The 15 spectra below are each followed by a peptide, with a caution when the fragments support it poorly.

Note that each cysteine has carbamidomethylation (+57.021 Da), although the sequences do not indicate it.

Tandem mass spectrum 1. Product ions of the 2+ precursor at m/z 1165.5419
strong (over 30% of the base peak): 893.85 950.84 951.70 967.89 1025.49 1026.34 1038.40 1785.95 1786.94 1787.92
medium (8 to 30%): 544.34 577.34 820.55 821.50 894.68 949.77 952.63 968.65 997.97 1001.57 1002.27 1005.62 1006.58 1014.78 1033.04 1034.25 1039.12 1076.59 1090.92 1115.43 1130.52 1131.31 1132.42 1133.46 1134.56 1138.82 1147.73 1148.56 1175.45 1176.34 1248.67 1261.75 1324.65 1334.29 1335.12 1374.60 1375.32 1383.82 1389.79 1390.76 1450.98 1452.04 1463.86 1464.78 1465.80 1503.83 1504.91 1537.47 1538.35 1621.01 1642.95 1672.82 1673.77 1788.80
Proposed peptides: {"ACAGALPWLQQQGGAGWSGGSGGR as its M+1 isotope": 0.75}
Observed mass: 2329.069 Da (M+1 peak)
Fragment matches: 577.34: y7, 820.55: y9 +GW, 1005.62: y12 +GGA, 1133.46: y13 +Q, 1261.75: y14 +Q, 1389.79: y15 +Q, 1785.95: y18 +PWL, 893.85: y18^2, 544.34: b6, 1324.65: b12, 1006.58: y12 M+1, 1134.56: y13 M+1

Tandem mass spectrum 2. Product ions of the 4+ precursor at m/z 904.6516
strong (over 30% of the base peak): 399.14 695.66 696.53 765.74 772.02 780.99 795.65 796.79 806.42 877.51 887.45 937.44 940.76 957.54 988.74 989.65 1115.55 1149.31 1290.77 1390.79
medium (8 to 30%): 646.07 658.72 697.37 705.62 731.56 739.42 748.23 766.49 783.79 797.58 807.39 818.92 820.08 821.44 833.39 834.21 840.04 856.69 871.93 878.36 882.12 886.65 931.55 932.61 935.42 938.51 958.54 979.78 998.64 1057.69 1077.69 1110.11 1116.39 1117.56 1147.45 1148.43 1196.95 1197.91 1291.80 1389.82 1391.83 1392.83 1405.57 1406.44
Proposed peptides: {"RDPNWHPNGCNLCGQLGHQAANCPNGTINWR as its M+1 isotope": 0.70, "RDPNWHPN[+0.9840]GCNLCGQLGHQAANCPNGTINWR": 0.10}
Deamidation and a 13C precursor both add about 1 Da.
Observed mass: 3614.577 Da (M+1 peak)
Fragment matches for the leading candidate: 957.54: y8, 1117.56: y9 +C, 1077.69: y19^2, 1405.57: y25^2, 937.44: y25^3, 1115.55: y29^3, 806.42: b6, 731.56: b12^2, 1057.69: b18^2, 705.62: b18^3, 748.23: b19^3 +Q, 772.02: b20^3 +A, 795.65: b21^3 +A, 840.04: b14^2 or y15-NH3^2, 988.74: b17^2 or y18-H2O^2, 807.39: b6 M+1, 958.54: y8 M+1

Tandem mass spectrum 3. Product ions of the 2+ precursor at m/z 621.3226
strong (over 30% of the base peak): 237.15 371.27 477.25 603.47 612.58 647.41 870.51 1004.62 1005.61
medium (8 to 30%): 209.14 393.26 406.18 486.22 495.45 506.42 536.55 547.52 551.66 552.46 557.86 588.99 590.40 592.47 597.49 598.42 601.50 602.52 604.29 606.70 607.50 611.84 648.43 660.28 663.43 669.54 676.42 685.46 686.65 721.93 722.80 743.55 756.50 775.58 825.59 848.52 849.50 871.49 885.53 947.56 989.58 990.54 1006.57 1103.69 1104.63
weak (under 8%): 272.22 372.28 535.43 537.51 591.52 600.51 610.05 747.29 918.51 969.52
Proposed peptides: {"HVGVTNFDVPR as its M+1 isotope": 0.99}
Theoretical neutral mass: 1239.6360 Da
Matched intensity: 40%
Source protein: NADP-dependent oxidoreductase domain-containing protein (CHLRE_16g684750v5, A0A2K3CUT8)
Protein positions: 178-188
Observed mass: 1240.631 Da (M+1 peak)
Stretches of unproven order: T5-F7, P10-R11
Fragment matches: 272.22: y2 +PR, 371.27: y3 +V, 486.22: y4 +D, 848.52: y7 +TNF, 947.56: y8 +V, 1004.62: y9 +G, 1103.69: y10 +V, 552.46: y10^2, 237.15: b2 +HV, 393.26: b4 +GV, 870.51: b8, 969.52: b9 +V, 590.40: b6-H2O, 209.14: a2, 611.84: p-H2O^2, 372.28: y3 M+1, 849.50: y7 M+1, 871.49: b8 M+1, 1005.61: y9 M+1

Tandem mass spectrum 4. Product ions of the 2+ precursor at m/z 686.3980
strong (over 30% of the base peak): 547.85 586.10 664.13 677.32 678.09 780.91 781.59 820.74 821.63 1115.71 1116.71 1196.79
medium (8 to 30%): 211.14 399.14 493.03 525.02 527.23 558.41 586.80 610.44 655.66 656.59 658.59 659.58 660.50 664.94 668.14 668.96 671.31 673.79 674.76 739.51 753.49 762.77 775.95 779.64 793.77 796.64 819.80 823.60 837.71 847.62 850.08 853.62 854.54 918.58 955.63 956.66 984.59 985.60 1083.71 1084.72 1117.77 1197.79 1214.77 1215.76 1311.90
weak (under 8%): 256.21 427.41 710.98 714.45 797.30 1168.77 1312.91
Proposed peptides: {"RVPTATLNMVLR as its M+1 isotope": 0.99}
Theoretical neutral mass: 1369.7864 Da
Matched intensity: 31%
Source protein: GTPase Der (CHLRE_16g658450v5, A0A2K3CTD6)
Protein positions: 177-188
Observed mass: 1370.781 Da (M+1 peak)
Stretches of unproven order: P3-L7
Fragment matches: 1115.71: y10, 558.41: y10^2, 1214.77: y11 +V, 256.21: b2 +RV, 739.51: b7, 853.62: b8 +N, 427.41: b8^2, 984.59: b9 +M, 493.03: b9^2, 1083.71: b10 +V, 1196.79: b11 +L, 956.66: a9, 1168.77: a11, 677.32: p-H2O^2, 854.54: b8 M+1, 985.60: b9 M+1, 1084.72: b10 M+1, 1116.71: y10 M+1, 1215.76: y11 M+1

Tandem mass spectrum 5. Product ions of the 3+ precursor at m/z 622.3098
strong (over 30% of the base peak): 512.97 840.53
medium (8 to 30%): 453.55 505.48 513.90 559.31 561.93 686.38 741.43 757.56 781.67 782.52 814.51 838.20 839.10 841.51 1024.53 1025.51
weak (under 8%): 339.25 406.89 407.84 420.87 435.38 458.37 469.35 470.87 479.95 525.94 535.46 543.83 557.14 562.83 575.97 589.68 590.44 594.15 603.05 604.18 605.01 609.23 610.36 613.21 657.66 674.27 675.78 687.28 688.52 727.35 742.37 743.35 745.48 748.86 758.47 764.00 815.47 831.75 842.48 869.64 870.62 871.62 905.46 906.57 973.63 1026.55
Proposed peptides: {"IHDVYIVPIQGCMYR as its M+1 isotope": 0.75}
Observed mass: 1863.908 Da (M+1 peak)
Fragment matches: 686.38: y5, 814.51: y6 +Q, 1024.53: y8 +PI, 512.97: y8^2, 741.43: b6, 840.53: b7 +V, 420.87: b7^2, 525.94: b9^2 +PI, 764.00: b13^2, 687.28: y5 M+1, 742.37: b6 M+1, 815.47: y6 M+1, 841.51: b7 M+1, 1025.51: y8 M+1

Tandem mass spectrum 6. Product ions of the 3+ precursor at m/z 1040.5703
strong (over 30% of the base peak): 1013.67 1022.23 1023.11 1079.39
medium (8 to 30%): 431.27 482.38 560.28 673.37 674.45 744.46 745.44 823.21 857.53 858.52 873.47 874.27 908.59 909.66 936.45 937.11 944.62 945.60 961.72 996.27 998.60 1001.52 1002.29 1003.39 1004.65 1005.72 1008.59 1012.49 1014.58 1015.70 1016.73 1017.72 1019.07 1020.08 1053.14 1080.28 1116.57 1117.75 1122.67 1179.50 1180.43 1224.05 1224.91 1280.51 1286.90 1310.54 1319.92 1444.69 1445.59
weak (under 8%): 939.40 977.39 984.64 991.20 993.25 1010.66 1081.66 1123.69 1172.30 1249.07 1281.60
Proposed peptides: {"TALPVPCVAPELVALLTSGLTASIALEQAGR as its M+1 isotope": 0.90}
Theoretical neutral mass: 3117.7108 Da
Matched intensity: 38%
Source protein: Enoyl reductase (ER) domain-containing protein (CHLRE_16g677950v5, A0A2K3CV96)
Protein positions: 438-468
Observed mass: 3118.689 Da (M+1 peak)
Stretches of unproven order: T1-V5, P6-A9, P10-L16, G19-L20, Q28-A29, G30-R31
Fragment matches: 431.27: y4, 560.28: y5 +E, 673.37: y6 +L, 744.46: y7 +A, 857.53: y8 +I, 944.62: y9 +S, 1015.70: y10 +A, 1116.57: y11 +T, 1286.90: y13 +GL, 482.38: b5, 909.66: b9, 823.21: b16^2, 873.47: b17^2 +T, 1002.29: b20^2 +SGL, 1224.05: b25^2, 1280.51: b26^2 +L, 1444.69: b29^2 +EQA, 998.60: y10-NH3, 1079.39: b22-H2O^2, 1122.67: b23-H2O^2, 936.45: y19^2 or b19-H2O^2, 674.45: y6 M+1, 745.44: y7 M+1, 858.52: y8 M+1, 1117.75: y11 M+1

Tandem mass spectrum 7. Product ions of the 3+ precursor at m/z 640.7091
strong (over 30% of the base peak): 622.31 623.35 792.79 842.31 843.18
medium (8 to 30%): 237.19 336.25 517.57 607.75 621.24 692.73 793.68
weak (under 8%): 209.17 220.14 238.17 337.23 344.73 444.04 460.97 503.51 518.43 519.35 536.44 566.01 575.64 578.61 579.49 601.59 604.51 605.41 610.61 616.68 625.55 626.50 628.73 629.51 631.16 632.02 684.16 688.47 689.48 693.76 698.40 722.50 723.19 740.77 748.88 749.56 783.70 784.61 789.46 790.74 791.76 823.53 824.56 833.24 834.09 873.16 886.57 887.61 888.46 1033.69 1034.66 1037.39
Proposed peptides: {"VHVSILDRLPTPFGLVR as its M+1 isotope": 0.99}
Theoretical neutral mass: 1918.1153 Da
Matched intensity: 43%
Source protein: NADPH:adrenodoxin oxidoreductase, mitochondrial (CHLRE_13g562550v5, A0A2K3CZ17)
Protein positions: 75-91
Observed mass: 1919.105 Da (M+1 peak)
Stretches of unproven order: V1-H2, L6-D7, P10-T11, P12-L15, V16-R17
Fragment matches: 688.47: y6, 886.57: y8 +PT, 444.04: y8^2, 578.61: y10^2 +RL, 692.73: y12^2 +LD, 748.88: y13^2 +I, 792.79: y14^2 +S, 842.31: y15^2 +V, 237.19: b2 +VH, 336.25: b3 +V, 460.97: b8^2, 1033.69: b9 +L, 517.57: b9^2, 616.68: b11^2 +PT, 823.53: b15^2, 783.70: y14-H2O^2, 833.24: y15-H2O^2, 689.48: y6 M+1, 887.61: y8 M+1, 1034.66: b9 M+1

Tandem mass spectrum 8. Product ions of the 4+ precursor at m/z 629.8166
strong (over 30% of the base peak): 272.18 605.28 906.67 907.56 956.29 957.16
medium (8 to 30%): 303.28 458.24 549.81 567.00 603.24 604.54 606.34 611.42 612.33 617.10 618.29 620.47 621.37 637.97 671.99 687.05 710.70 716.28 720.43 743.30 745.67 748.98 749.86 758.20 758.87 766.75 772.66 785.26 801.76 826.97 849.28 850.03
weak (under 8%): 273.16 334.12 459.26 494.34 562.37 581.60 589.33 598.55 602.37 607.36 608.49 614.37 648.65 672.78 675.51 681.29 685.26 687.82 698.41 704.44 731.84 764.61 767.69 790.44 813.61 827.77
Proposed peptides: {"FADESPKPERGQLLENVFADPR as its M+1 isotope": 0.98}
Theoretical neutral mass: 2514.2503 Da
Matched intensity: 49%
Source protein: Pyruvate dehydrogenase E1 component subunit alpha (CHLRE_02g099850v5, A0A2K3E272)
Protein positions: 420-441
Observed mass: 2515.237 Da (M+1 peak)
Stretches of unproven order: F1-D3, E4-Q12, E15-N16, P21-R22
Fragment matches: 272.18: y2 +PR, 458.24: y4 +AD, 605.28: y5 +F, 303.28: y5^2, 704.44: y6 +V, 334.12: b3 +FAD, 671.99: b12^2, 785.26: b14^2 +LL, 906.67: b16^2 +EN, 956.29: b17^2 +V, 637.97: b17^3, 710.70: b19^3 +FA, 748.98: b20^3 or y13-H2O^2, 758.20: y13^2 or b7-NH3, 459.26: y4 M+1, 606.34: y5 M+1

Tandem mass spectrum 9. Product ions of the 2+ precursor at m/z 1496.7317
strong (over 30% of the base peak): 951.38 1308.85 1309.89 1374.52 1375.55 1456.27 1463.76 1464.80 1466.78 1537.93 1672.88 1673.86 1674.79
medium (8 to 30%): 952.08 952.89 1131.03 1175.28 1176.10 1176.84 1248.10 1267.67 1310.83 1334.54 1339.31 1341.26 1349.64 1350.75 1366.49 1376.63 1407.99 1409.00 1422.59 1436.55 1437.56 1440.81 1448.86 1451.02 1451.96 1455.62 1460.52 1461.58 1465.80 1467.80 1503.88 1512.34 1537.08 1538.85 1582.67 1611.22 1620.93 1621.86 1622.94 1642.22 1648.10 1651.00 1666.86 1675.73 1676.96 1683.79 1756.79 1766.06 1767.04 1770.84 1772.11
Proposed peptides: {"M[+15.9949]NSQVSSLSLYDIAGTPGVAADVSHINTK as its M+1 isotope": 0.90}
Theoretical neutral mass: 2990.4655 Da
Matched intensity: 25%
Observed mass: 2991.449 Da (M+1 peak)
Stretches of unproven order: M1-Y11, P17-K29
Fragment matches: 1308.85: y13, 1466.78: y15 +GT, 1537.93: y16 +A, 1651.00: y17 +I, 1766.06: y18 +D, 1582.67: b15, 1683.79: b16 +T, 1448.86: y15-H2O, 1666.86: b16-NH3, 1309.89: y13 M+1, 1467.80: y15 M+1, 1538.85: y16 M+1, 1767.04: y18 M+1

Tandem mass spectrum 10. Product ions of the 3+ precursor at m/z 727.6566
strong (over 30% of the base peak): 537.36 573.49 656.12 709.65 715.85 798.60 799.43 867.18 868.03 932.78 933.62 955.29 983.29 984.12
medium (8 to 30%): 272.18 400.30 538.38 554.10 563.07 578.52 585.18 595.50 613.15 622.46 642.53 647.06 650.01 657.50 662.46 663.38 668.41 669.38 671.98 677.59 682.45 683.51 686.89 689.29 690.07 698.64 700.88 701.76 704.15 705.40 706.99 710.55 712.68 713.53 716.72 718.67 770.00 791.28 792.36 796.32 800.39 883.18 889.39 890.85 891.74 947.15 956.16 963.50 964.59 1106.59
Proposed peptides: {"NTTMHGVFWGSYMMHQPR as its M+1 isotope": 0.98}
Theoretical neutral mass: 2178.9550 Da
Matched intensity: 36%
Source protein: Enoyl reductase (ER) domain-containing protein (CHLRE_16g674050v5, A0A2K3CVJ6)
Protein positions: 266-283
Observed mass: 2179.948 Da (M+1 peak)
Stretches of unproven order: N1-T2, V7-F8, G10-M13, P17-R18
Fragment matches: 272.18: y2 +PR, 400.30: y3 +Q, 537.36: y4 +H, 668.41: y5 +M, 1106.59: y9, 554.10: y9^2, 647.06: y10^2 +W, 770.00: y12^2 +VF, 798.60: y13^2 +G, 867.18: y14^2 +H, 932.78: y15^2 +M, 983.29: y16^2 +T, 656.12: y16^3, 585.18: b5, 890.85: b15^2, 955.29: b16^2 +Q, 538.38: y4 M+1

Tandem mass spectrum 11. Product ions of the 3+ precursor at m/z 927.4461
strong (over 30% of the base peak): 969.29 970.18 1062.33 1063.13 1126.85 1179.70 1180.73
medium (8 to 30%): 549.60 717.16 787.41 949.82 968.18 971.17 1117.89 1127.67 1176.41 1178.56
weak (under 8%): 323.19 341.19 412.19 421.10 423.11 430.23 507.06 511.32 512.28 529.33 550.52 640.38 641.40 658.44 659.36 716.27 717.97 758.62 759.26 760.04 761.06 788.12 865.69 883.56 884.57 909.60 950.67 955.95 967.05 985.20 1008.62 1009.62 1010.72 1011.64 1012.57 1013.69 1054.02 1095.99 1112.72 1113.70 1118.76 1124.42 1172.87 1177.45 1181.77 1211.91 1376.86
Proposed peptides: {"ETQAVEPGAPAGGPAATGTATSTTTTAAHR": 0.90}
Theoretical neutral mass: 2779.3373 Da
Matched intensity: 39%
Source protein: SAP domain-containing protein (CHLRE_09g394700v5, A0A2K3DD86)
Protein positions: 157-186
Observed mass: 2779.316 Da
Stretches of unproven order: E1-Q3, P10-P14, A15-R30
Fragment matches: 760.04: y16^2, 949.82: y21^2, 985.20: y22^2 +A, 1013.69: y23^2 +G, 1062.33: y24^2 +P, 1126.85: y25^2 +E, 1176.41: y26^2 +V, 1211.91: y27^2 +A, 529.33: b5, 658.44: b6 +E, 883.56: b9 +PGA, 341.19: b3-H2O, 412.19: b4-H2O, 511.32: b5-H2O, 640.38: b6-H2O, 1117.89: y11 or y25-H2O^2, 641.40: b6-H2O M+1, 659.36: b6 M+1, 884.57: b9 M+1

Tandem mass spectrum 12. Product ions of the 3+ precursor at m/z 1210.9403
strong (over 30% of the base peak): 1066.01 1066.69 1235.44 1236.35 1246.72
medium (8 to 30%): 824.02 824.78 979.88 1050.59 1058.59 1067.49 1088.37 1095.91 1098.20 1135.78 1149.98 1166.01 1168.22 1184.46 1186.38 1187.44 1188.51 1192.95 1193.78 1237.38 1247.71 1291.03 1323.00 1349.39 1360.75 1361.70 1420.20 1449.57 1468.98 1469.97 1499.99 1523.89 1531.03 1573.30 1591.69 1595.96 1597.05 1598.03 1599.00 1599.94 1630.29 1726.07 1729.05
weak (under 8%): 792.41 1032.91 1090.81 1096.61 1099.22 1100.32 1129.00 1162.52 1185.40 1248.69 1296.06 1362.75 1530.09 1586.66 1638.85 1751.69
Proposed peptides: {"KSGVNFTSIRPVYIYGPLN[+0.9840]YNPVEEWFFHR": 0.50, "KSGVNFTSIRPVYIYGPLNYN[+0.9840]PVEEWFFHR": 0.40}
Too few site-determining ions to place the modification firmly.
Source protein: 38 kDa ribosome-associated protein (Rap38, Q6Y682)
Protein positions: 205-234
Observed mass: 3629.799 Da
Fragment matches for the leading candidate: 792.41: y5, 1050.59: y7 +EE, 1246.72: y9 +PV, 1360.75: y10 +N, 1523.89: y11 +Y, 1638.85: y12 +N[+0.9840], 1349.39: y21^2, 1449.57: y23^2 +SI, 1499.99: y24^2 +T, 1573.30: y25^2 +F, 1630.29: y26^2 +N, 1090.81: b10, 1726.07: b15, 1420.20: b25^2, 1058.59: b27^3 +WF, 1729.05: b29^2 +FH, 1247.71: y9 M+1, 1361.70: y10 M+1

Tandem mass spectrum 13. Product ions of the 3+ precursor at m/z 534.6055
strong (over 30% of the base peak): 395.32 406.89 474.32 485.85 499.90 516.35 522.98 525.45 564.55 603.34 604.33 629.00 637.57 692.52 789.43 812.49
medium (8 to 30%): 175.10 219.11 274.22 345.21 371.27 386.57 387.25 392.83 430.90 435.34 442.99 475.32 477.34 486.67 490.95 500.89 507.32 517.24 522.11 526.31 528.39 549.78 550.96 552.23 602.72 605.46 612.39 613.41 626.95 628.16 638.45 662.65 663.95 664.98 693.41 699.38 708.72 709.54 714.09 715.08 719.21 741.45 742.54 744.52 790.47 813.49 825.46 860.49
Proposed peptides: {"IGREGVEAWEEAVR as its M+1 isotope": 0.99}
Theoretical neutral mass: 1599.8005 Da
Matched intensity: 51%
Source protein: tRNA-dihydrouridine(47) synthase [NAD(P)(+)] (CHLRE_10g423400v5, A0A2K3D9C3)
Protein positions: 453-466
Observed mass: 1600.795 Da (M+1 peak)
Stretches of unproven order: G2-V6
Fragment matches: 175.10: y1 +R, 274.22: y2 +V, 345.21: y3 +A, 474.32: y4 +E, 603.34: y5 +E, 789.43: y6 +W, 395.32: y6^2, 860.49: y7 +A, 430.90: y7^2, 744.52: y13^2, 612.39: b6, 741.45: b7 +E, 371.27: b7^2, 812.49: b8 +A, 406.89: b8^2, 499.90: b9^2 +W, 564.55: b10^2 +E, 629.00: b11^2 +E, 714.09: b13^2 +AV, 528.39: p-H2O^3, 475.32: y4 M+1, 604.33: y5 M+1, 742.54: b7 M+1, 790.47: y6 M+1

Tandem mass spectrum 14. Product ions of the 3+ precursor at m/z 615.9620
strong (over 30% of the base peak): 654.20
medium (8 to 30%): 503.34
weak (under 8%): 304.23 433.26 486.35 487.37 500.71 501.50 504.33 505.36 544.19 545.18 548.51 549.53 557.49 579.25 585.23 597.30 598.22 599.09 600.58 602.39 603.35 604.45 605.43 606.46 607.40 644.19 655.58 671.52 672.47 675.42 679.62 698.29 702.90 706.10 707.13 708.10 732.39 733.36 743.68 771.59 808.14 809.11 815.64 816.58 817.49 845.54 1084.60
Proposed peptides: {"WREQAEEALLDAEER as its M+1 isotope": 0.99}
Theoretical neutral mass: 1843.8701 Da
Matched intensity: 56%
Source protein: Pentacotripeptide-repeat region of PRORP domain-containing protein (CHLRE_09g412150v5, A0A2K3DFQ8)
Protein positions: 587-601
Observed mass: 1844.864 Da (M+1 peak)
Stretches of unproven order: W1-L9, L10-A12, E13-R15
Fragment matches: 732.39: y6, 557.49: b9^2, 707.13: b12^2 +LDA, 486.35: y4-H2O, 654.20: b5-NH3, 733.36: y6 M+1

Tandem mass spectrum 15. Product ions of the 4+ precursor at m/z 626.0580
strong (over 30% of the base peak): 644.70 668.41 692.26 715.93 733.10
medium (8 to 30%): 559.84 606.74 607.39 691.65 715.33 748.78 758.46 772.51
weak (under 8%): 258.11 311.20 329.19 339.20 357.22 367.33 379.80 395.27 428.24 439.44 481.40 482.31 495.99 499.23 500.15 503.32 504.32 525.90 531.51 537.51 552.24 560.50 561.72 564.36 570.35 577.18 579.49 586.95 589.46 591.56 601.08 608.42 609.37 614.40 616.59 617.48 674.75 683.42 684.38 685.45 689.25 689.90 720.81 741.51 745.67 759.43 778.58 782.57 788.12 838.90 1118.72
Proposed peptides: {"ADAVAAALQDPSATSDRTEMPARR as its M+1 isotope": 0.99}
Theoretical neutral mass: 2499.2136 Da
Matched intensity: 35%
Source protein: Glucosamine/galactosamine-6-phosphate isomerase domain-containing protein (CHLRE_08g370650v5, A0A2K3DH97)
Protein positions: 282-305
Observed mass: 2500.203 Da (M+1 peak)
Stretches of unproven order: A1-D2, Q9-D10, P11-R24
Fragment matches: 788.12: y14^2, 606.74: y16^3 +QD, 644.70: y17^3 +L, 668.41: y18^3 +A, 691.65: y19^3 +A, 715.33: y20^3 +A, 748.78: y21^3 +V, 772.51: y22^3 +A, 258.11: b3 +ADA, 357.22: b4 +V, 428.24: b5 +A, 570.35: b7 +AA, 683.42: b8 +L, 552.24: b7-H2O, 684.38: b8 M+1

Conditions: The specimen is from Chlamydomonas reinhardtii. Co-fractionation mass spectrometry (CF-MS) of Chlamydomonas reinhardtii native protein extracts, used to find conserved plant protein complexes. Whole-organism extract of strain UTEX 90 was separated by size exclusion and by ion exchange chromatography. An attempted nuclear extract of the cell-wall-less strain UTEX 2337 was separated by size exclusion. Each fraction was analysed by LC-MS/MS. Native lysis (liquid N2 grinding, freeze-thaw, NP40 buffer, sonication) or CelLytic PN nuclear extraction; SEC (BioSep-SEC-s4000) or mixed-bed ion exchange (PolyWAX-PolyWAX-PolyCAT); trypsin digestion (SP3 or in solution); C18 desalting; 75 min topspeed CID LC-MS/MS on Orbitrap Fusion or Fusion Lumos. Conditions of this sample: run type: fraction series; strain: UTEX 2337 (cell wall-less); material: whole cells; extract: nuclear extract (CelLytic PN kit); method: size exclusion fractionation (BioSep-SEC-s4000), Orbitrap Fusion; fraction: 34. The digesting enzyme was trypsin. Fragment tolerance: 0.5 m/z.